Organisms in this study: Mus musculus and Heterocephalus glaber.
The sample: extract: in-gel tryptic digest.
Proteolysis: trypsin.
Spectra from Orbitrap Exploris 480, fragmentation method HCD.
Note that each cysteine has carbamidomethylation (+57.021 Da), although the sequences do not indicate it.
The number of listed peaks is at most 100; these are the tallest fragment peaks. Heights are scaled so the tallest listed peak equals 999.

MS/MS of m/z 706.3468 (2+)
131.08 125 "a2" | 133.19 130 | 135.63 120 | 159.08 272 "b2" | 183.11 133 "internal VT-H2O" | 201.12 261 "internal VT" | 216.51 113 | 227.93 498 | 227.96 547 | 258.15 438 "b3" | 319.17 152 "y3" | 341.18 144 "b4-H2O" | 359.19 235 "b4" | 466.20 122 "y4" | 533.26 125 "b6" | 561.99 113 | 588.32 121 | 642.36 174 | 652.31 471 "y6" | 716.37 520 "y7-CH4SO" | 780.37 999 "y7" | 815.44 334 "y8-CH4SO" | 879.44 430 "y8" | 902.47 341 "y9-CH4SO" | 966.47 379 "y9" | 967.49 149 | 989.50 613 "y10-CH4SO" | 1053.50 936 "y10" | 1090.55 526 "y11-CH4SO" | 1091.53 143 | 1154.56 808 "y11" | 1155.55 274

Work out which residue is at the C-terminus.
R (arginine).

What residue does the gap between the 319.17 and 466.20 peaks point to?
The observed gap, 147.03, agrees with the residue mass of methionine (M) with oxidation, 147.04.

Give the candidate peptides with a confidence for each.
SAVTSSVQSVM(ox)GSR, probability 99%